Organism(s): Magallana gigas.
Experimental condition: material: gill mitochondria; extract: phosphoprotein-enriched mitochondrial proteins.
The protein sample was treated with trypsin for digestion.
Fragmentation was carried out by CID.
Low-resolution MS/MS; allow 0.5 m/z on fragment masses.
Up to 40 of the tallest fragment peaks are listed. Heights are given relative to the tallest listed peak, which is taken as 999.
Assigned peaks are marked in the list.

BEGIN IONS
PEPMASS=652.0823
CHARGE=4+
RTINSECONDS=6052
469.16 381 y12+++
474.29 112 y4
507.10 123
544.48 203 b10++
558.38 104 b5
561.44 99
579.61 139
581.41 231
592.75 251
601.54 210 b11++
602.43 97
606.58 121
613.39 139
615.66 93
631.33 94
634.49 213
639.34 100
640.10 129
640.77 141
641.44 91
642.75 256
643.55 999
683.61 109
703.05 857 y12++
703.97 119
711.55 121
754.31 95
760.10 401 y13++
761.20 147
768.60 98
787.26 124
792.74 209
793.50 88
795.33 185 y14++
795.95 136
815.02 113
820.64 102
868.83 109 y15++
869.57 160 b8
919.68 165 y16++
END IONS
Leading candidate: KQGMLPLTFANPADYDKIQPSDR
Probability: 0.90
Other candidates: none
Modified residues: none
Elemental formula: C115H181N31O36S
Calculated monoisotopic mass: 2604.3006 Da
Mass error: -0.2 ppm
Share of listed intensity explained: 38%
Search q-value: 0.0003
Order taken from the database: K1-L5, P6-L7, P12-Q19, P20-R23